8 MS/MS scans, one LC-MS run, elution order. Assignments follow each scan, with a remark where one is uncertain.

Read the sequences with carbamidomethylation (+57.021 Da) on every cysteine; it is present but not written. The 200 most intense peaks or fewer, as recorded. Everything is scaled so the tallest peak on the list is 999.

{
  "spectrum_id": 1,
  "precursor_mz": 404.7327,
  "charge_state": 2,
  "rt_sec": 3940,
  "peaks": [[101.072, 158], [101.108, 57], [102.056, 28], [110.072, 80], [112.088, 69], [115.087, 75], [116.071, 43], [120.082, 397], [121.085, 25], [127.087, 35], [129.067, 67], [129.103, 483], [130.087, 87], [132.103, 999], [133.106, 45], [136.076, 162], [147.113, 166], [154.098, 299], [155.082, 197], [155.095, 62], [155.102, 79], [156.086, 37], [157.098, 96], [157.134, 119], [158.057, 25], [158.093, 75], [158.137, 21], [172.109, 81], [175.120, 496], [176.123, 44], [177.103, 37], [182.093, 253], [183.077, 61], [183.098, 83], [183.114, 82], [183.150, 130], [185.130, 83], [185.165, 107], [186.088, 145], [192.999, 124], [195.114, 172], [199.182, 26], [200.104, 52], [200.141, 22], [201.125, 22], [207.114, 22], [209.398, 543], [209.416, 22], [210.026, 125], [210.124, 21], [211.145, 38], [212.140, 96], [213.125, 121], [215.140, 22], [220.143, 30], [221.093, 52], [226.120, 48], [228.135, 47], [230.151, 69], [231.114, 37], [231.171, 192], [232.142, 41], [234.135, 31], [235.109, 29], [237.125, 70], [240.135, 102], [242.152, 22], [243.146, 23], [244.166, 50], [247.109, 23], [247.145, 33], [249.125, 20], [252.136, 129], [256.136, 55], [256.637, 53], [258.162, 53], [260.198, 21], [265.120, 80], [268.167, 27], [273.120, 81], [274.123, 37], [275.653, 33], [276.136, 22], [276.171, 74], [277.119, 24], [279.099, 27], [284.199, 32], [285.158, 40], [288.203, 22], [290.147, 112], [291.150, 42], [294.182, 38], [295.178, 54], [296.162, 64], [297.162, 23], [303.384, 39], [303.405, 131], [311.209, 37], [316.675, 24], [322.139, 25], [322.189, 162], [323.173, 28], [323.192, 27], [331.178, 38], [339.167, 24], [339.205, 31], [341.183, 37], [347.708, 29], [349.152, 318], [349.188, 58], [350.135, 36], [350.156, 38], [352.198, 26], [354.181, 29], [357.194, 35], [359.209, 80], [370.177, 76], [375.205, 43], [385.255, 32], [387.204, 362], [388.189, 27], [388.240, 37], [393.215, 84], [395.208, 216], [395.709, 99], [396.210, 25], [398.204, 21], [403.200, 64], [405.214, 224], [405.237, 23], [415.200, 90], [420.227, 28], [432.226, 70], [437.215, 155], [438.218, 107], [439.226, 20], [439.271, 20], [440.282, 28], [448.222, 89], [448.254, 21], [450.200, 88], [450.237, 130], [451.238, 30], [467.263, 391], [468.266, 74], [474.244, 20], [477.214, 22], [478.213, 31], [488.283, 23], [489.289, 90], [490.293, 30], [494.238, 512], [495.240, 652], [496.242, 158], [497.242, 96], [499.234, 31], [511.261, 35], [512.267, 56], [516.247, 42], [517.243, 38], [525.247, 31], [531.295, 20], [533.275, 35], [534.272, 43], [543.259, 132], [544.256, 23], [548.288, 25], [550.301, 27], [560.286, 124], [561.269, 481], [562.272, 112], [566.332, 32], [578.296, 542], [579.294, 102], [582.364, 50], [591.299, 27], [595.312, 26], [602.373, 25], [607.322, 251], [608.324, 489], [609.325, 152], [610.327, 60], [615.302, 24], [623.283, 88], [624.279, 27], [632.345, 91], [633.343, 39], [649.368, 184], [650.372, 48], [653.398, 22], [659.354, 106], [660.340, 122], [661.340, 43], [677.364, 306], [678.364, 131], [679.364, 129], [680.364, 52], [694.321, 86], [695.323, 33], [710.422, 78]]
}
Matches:
#1 KTYGQVL [98%]
Modified residues: none; Bonds covered: 5 of 6; Order taken from the database: K1-T2
Ions assigned: 132.103 = y1, 231.171 = y2, 230.151 = b2, 393.215 = b3, 450.237 = b4, 578.296 = b5, 677.364 = b6, 212.140 = b2-H2O, 213.125 = b2-NH3, 375.205 = b3-H2O, 432.226 = b4-H2O, 560.286 = b5-H2O, 561.269 = b5-NH3, 659.354 = b6-H2O, 660.340 = b6-NH3, 101.108 = a1, 550.301 = a5, 649.368 = a6, 285.158 = internal GQV, 322.139 = internal TYG, 349.152 = internal YGQ, 448.222 = internal YGQV, 450.200 = internal TYGQ, 101.072 = Imm-Q, 136.076 = Imm-Y, 133.106 = y1 isotope, 350.156 = internal YGQ isotope, 451.238 = b4 isotope, 562.272 = b5-NH3 isotope, 579.294 = b5 isotope, 650.372 = a6 isotope, 661.340 = b6-NH3 isotope, 678.364 = b6 isotope

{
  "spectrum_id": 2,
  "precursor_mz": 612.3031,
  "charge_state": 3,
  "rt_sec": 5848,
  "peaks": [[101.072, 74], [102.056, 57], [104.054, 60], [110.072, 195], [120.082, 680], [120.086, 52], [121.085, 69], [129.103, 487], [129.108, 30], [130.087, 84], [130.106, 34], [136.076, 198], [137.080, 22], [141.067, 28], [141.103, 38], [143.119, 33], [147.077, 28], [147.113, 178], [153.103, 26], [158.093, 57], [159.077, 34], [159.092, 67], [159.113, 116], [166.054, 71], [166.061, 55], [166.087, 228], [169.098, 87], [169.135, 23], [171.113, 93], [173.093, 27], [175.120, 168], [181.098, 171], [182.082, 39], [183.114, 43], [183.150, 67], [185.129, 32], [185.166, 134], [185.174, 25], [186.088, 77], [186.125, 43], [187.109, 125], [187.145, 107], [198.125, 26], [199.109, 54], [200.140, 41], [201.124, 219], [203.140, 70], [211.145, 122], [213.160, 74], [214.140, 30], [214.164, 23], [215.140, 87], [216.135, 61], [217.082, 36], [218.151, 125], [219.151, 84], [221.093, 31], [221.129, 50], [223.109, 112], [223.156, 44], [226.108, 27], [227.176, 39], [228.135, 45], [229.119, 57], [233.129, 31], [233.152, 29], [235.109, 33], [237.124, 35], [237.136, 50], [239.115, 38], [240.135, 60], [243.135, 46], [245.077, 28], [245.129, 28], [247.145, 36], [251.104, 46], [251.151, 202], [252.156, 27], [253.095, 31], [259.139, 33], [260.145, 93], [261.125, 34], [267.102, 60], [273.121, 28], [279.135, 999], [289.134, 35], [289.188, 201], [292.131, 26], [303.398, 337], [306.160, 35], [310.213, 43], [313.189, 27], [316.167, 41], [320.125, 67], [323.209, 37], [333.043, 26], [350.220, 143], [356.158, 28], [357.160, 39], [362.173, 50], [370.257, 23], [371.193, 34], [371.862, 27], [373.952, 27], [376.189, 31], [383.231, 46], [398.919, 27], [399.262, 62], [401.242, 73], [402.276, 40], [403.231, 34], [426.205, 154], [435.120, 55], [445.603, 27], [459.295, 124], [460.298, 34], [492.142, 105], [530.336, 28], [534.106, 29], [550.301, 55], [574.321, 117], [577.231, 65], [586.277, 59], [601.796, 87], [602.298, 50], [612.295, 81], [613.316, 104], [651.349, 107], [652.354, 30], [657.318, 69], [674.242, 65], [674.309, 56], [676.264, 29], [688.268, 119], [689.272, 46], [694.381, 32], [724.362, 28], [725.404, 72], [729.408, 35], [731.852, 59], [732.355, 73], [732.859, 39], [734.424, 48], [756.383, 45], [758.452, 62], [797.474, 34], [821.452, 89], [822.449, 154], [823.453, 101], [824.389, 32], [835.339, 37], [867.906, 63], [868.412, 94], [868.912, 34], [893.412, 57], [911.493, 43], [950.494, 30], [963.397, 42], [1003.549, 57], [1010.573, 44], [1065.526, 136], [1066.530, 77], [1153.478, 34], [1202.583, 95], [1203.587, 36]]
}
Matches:
#1 VSANPYHDEGLTFIDR picked at isotope +1 [95%]
Modified residues: none; Bonds covered: 11 of 15; Order taken from the database: A3-N4, P5-Y6, G10-L11, I14-D15
Ions assigned: 175.120 = y1, 403.231 = y3, 550.301 = y4, 651.349 = y5, 821.452 = y7, 950.494 = y8, 1065.526 = y9, 1202.583 = y10, 601.796 = y10^2+, 731.852 = y12^2+, 824.389 = y14^2+, 867.906 = y15^2+, 187.109 = b2, 158.093 = y1-NH3, 273.121 = y2-NH3, 169.098 = b2-H2O, 240.135 = b3-H2O, 159.113 = a2, 376.189 = internal FID, 102.056 = Imm-E, 110.072 = Imm-H, 120.082 = Imm-F, 136.076 = Imm-Y, 121.085 = Imm-F isotope, 137.080 = Imm-Y isotope, 602.298 = y10^2+ isotope, 652.354 = y5 isotope, 732.355 = y12^2+ isotope, 732.859 = y12^2+ 2nd isotope, 822.449 = y7 isotope, 823.453 = y7 2nd isotope, 868.412 = y15^2+ isotope, 868.912 = y15^2+ 2nd isotope, 1066.530 = y9 isotope, 1203.587 = y10 isotope

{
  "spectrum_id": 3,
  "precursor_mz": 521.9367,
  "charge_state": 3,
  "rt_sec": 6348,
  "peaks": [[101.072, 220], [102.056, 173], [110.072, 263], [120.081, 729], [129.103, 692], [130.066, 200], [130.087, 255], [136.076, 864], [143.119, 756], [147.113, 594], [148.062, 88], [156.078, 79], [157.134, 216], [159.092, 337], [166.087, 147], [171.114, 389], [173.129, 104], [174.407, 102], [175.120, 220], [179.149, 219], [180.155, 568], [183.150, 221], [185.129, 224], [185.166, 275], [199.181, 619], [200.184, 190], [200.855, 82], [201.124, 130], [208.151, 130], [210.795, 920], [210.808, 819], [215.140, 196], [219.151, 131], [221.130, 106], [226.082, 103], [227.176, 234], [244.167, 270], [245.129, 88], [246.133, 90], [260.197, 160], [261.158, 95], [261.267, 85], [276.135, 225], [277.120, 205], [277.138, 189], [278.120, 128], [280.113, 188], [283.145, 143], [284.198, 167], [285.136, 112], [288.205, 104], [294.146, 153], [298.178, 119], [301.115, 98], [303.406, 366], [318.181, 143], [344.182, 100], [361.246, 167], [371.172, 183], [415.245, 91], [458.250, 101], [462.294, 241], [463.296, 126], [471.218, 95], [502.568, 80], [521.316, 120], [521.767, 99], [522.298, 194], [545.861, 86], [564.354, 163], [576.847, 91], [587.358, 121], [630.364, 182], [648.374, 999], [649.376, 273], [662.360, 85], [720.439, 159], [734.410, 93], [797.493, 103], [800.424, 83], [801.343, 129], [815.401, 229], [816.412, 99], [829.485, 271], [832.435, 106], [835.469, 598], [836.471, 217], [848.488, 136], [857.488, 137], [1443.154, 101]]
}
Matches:
#1 AVENGENSLWTTLK picked at isotope +2 [98%]
Modified residues: none; Bonds covered: 9 of 13; Order taken from the database: A1-V2, E3-G5, E6-N7
Ions assigned: 147.113 = y1, 260.197 = y2, 361.246 = y3, 462.294 = y4, 648.374 = y5, 848.488 = y7, 171.114 = b2, 471.218 = b5, 801.343 = b8, 129.103 = y1-H2O, 130.087 = y1-NH3, 630.364 = y5-H2O, 143.119 = a2, 301.115 = internal ENG, 102.056 = Imm-E, 159.092 = Imm-W, 463.296 = y4 isotope, 649.376 = y5 isotope

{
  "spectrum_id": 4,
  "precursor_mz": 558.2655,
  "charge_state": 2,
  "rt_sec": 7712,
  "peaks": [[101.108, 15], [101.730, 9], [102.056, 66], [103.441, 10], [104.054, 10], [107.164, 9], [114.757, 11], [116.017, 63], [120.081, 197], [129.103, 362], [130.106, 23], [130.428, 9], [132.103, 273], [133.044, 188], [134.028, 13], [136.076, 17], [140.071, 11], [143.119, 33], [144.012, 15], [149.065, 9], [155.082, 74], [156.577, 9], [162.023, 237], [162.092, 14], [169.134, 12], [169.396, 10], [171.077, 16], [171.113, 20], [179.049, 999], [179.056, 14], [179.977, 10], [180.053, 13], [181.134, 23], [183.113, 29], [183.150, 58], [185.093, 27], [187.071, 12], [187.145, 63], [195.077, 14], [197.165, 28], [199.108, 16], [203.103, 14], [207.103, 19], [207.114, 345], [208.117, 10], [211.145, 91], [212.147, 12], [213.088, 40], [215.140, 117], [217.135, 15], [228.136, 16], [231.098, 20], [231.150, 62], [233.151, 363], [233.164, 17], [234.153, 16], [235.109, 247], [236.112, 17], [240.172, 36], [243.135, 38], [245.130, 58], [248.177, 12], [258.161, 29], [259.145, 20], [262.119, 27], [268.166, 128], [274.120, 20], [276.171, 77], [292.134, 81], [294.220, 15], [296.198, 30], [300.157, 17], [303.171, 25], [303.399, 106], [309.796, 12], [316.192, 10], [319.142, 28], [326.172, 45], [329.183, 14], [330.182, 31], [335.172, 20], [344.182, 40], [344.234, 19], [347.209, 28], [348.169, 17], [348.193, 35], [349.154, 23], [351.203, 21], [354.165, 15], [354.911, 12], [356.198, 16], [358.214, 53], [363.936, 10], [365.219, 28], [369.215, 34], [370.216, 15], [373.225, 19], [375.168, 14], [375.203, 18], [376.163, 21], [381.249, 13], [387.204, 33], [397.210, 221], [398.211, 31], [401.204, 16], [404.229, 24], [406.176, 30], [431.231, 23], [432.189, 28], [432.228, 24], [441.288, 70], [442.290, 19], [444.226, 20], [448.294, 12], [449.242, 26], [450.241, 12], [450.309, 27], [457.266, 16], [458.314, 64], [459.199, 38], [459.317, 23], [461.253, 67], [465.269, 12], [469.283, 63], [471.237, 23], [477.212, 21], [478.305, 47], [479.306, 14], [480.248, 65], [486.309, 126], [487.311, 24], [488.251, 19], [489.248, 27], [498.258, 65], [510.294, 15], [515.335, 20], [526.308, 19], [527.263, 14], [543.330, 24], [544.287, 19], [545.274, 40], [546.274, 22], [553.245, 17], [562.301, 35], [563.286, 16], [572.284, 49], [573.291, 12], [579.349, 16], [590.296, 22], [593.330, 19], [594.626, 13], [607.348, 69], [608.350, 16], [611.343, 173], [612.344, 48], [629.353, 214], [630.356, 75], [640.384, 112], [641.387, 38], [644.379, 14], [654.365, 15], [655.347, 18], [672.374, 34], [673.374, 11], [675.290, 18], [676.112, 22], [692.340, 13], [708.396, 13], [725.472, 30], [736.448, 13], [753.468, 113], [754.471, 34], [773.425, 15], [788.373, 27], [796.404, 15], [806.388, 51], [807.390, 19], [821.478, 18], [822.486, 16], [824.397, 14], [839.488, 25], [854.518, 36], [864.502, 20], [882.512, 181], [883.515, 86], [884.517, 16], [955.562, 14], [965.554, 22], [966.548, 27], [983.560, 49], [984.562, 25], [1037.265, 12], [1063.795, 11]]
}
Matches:
#1 SFLTGGFGGIC [99%]
Modified residues: only the fixed ones; Bonds covered: 8 of 10; Order taken from the database: S1-F2
Ions assigned: 179.049 = y1, 292.134 = y2, 349.154 = y3, 406.176 = y4, 553.245 = y5, 235.109 = b2, 348.193 = b3, 449.242 = b4, 563.286 = b6, 824.397 = b9, 330.182 = b3-H2O, 431.231 = b4-H2O, 488.251 = b5-H2O, 545.274 = b6-H2O, 692.340 = b7-H2O, 806.388 = b9-H2O, 207.114 = a2, 796.404 = a9, 228.136 = internal GGI, 262.119 = internal GGF, 319.142 = internal GGFG, 329.183 = internal LTGG, 375.203 = internal FGGI, 120.081 = Imm-F, 133.044 = Imm-C(cam), 180.053 = y1 isotope, 208.117 = a2 isotope, 236.112 = b2 isotope, 450.241 = b4 isotope, 546.274 = b6-H2O isotope, 807.390 = b9-H2O isotope

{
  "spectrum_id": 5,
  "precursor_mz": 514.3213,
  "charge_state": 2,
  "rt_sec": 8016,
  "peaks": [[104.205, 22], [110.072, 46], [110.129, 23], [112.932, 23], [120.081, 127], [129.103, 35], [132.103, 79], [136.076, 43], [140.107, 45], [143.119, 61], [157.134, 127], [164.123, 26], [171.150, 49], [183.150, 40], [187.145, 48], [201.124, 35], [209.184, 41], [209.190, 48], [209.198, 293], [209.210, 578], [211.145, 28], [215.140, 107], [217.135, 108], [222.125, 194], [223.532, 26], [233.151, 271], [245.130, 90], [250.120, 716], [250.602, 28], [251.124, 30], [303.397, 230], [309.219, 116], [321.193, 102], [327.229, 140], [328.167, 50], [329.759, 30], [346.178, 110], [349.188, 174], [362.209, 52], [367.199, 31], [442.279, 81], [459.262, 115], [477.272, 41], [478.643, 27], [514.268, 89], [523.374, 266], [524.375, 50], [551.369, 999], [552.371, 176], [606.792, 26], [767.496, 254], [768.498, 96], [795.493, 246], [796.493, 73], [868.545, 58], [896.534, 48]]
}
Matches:
#1 RLAPLPFTL [45%]
Ions assigned: 132.103 = y1, 233.151 = y2, 477.272 = y4, 551.369 = b5, 795.493 = b7, 896.534 = b8, 215.140 = y2-H2O, 362.209 = y3-H2O, 459.262 = y4-H2O, 523.374 = a5, 767.496 = a7, 868.545 = a8, 328.167 = internal PFT-H2O, 346.178 = internal PFT, 120.081 = Imm-F, 524.375 = a5 isotope, 552.371 = b5 isotope, 768.498 = a7 isotope, 796.493 = b7 isotope

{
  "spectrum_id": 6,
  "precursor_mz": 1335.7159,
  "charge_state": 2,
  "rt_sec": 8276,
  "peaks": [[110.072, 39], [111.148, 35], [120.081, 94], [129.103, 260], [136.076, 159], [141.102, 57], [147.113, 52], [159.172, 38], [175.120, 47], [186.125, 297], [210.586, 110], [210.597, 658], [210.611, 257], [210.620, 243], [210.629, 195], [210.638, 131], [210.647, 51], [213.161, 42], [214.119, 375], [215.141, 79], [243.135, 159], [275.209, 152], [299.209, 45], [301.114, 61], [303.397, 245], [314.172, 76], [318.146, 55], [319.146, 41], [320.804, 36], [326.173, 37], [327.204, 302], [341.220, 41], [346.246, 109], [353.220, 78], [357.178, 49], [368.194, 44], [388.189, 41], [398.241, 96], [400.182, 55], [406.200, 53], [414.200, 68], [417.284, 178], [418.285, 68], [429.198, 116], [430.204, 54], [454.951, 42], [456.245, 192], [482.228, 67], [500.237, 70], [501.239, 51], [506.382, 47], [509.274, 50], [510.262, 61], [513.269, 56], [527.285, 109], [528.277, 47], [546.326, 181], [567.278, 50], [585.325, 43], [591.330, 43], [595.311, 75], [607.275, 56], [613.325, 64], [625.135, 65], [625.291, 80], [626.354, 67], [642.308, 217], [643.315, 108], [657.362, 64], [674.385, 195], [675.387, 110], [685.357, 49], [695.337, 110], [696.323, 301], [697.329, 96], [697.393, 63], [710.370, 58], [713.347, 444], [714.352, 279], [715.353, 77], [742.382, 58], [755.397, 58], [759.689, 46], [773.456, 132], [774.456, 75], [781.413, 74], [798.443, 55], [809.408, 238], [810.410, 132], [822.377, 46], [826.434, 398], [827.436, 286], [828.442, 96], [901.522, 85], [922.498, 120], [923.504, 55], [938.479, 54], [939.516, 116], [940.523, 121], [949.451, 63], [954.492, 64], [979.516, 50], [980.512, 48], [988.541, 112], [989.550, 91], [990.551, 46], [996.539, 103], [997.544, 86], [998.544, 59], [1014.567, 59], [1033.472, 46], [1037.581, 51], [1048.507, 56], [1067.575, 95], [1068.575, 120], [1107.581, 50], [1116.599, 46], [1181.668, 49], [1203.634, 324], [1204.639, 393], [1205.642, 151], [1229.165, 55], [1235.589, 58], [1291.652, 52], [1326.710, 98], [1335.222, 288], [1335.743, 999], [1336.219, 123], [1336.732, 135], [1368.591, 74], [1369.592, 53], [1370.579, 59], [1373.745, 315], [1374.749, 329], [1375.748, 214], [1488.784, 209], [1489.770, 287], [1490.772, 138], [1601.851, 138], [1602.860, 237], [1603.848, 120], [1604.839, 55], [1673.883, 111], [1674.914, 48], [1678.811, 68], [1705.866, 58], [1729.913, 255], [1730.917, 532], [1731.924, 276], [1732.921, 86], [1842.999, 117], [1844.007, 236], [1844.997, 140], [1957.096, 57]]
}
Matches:
#1 NVLEADALLGAIDGISQSQVQEAAKK picked at isotope +2 [98%]
Modified residues: none; Bonds covered: 22 of 25; Order taken from the database: N1-V2, G14-I15, S18-Q19
Ions assigned: 147.113 = y1, 275.209 = y2, 346.246 = y3, 417.284 = y4, 546.326 = y5, 674.385 = y6, 773.456 = y7, 988.541 = y9, 1116.599 = y10, 1203.634 = y11, 1373.745 = y13, 1488.784 = y14, 1601.851 = y15, 1729.913 = y17, 1842.999 = y18, 214.119 = b2, 327.204 = b3, 456.245 = b4, 527.285 = b5, 642.308 = b6, 713.347 = b7, 826.434 = b8, 939.516 = b9, 996.539 = b10, 1067.575 = b11, 129.103 = y1-H2O, 657.362 = y6-NH3, 509.274 = b5-H2O, 510.262 = b5-NH3, 625.291 = b6-NH3, 695.337 = b7-H2O, 696.323 = b7-NH3, 809.408 = b8-NH3, 922.498 = b9-NH3, 979.516 = b10-NH3, 186.125 = a2, 299.209 = a3, 685.357 = a7, 798.443 = a8, 213.161 = internal VL, 215.141 = internal LE-CO, 243.135 = internal LE, 314.172 = internal LEA, 357.178 = internal VQE, 400.182 = internal QEAA, 429.198 = internal LEAD, 418.285 = y4 isotope, 430.204 = internal LEAD isotope, 643.315 = b6 isotope, 675.387 = y6 isotope, 697.329 = b7-NH3 isotope, 714.352 = b7 isotope, 715.353 = b7 2nd isotope, 774.456 = y7 isotope, 810.410 = b8-NH3 isotope, 827.436 = b8 isotope, 828.442 = b8 2nd isotope, 923.504 = b9-NH3 isotope, 940.523 = b9 isotope, 980.512 = b10-NH3 isotope, 989.550 = y9 isotope, 990.551 = y9 2nd isotope, 997.544 = b10 isotope, 998.544 = b10 2nd isotope, 1068.575 = b11 isotope, 1204.639 = y11 isotope, 1205.642 = y11 2nd isotope, 1374.749 = y13 isotope, 1375.748 = y13 2nd isotope, 1602.860 = y15 isotope, 1730.917 = y17 isotope, 1731.924 = y17 2nd isotope, 1732.921 = y17 3rd isotope, 1844.007 = y18 isotope, 1844.997 = y18 2nd isotope

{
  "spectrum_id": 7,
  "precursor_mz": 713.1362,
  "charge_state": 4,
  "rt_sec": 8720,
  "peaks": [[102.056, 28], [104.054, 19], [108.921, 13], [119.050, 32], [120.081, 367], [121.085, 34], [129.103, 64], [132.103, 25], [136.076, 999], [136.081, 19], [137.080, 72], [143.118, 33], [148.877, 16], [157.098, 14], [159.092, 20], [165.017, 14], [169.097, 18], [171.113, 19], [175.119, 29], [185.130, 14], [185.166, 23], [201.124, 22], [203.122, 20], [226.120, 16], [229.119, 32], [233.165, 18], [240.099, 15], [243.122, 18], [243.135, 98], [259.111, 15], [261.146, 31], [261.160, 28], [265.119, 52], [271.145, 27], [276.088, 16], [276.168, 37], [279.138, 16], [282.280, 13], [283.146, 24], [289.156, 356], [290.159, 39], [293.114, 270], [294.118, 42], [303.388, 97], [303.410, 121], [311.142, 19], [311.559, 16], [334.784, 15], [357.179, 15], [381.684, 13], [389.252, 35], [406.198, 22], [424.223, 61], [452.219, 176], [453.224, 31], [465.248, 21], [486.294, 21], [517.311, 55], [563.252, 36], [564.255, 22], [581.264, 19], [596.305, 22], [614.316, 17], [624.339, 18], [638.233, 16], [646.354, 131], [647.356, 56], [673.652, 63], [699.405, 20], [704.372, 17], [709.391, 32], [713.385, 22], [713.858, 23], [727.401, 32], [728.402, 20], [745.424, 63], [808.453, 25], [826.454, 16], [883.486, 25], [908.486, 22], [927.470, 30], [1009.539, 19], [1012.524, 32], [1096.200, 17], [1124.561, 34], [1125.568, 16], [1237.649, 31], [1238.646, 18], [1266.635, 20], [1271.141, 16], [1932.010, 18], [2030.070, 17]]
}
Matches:
#1 VGTLDQLVGLSDDLGKLDTYVEQITR picked at isotope +1 [99%]
Modified residues: none; Bonds covered: 14 of 25; Order taken from the database: V1-G2, T3-Q6, V8-G9, L10-K16
Ions assigned: 175.119 = y1, 276.168 = y2, 389.252 = y3, 517.311 = y4, 646.354 = y5, 745.424 = y6, 908.486 = y7, 1009.539 = y8, 1124.561 = y9, 1237.649 = y10, 157.098 = b2, 614.316 = b6, 727.401 = b7, 883.486 = b9, 596.305 = b6-H2O, 709.391 = b7-H2O, 808.453 = b8-H2O, 129.103 = a2, 699.405 = a7, 357.179 = internal LDQ, 102.056 = Imm-E, 136.076 = Imm-Y, 137.080 = Imm-Y isotope, 647.356 = y5 isotope, 728.402 = b7 isotope, 1125.568 = y9 isotope, 1238.646 = y10 isotope

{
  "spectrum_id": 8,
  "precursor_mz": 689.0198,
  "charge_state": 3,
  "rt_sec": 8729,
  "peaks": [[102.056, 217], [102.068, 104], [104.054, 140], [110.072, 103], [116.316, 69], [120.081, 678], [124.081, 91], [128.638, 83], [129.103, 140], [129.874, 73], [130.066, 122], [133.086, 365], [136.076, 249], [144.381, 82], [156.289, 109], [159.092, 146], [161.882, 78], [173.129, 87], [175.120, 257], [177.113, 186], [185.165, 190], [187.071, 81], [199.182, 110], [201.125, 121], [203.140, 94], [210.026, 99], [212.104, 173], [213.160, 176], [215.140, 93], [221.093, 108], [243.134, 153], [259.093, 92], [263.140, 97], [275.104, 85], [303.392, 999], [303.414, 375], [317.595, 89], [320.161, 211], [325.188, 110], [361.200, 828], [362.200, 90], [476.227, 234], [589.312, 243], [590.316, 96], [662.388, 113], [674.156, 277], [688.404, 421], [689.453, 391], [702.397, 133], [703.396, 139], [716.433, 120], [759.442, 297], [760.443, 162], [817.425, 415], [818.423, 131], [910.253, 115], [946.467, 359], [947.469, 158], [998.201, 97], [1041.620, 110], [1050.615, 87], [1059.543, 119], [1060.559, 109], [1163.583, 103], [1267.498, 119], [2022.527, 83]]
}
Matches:
#1 YGVVSQEELLEDLLDWR picked at isotope +1 [99%]
Modified residues: none; Bonds covered: 10 of 16; Order taken from the database: Y1-G2, V4-L9
Ions assigned: 175.120 = y1, 361.200 = y2, 476.227 = y3, 589.312 = y4, 702.397 = y5, 817.425 = y6, 946.467 = y7, 1059.543 = y8, 221.093 = b2, 320.161 = b3, 102.056 = Imm-E, 136.076 = Imm-Y, 159.092 = Imm-W, 362.200 = y2 isotope, 590.316 = y4 isotope, 703.396 = y5 isotope, 818.423 = y6 isotope, 947.469 = y7 isotope

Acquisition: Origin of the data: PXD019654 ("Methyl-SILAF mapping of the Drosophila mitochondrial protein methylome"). The sample originates from Drosophila melanogaster. Proteins were digested with trypsin. Which fragmentation method? HCD.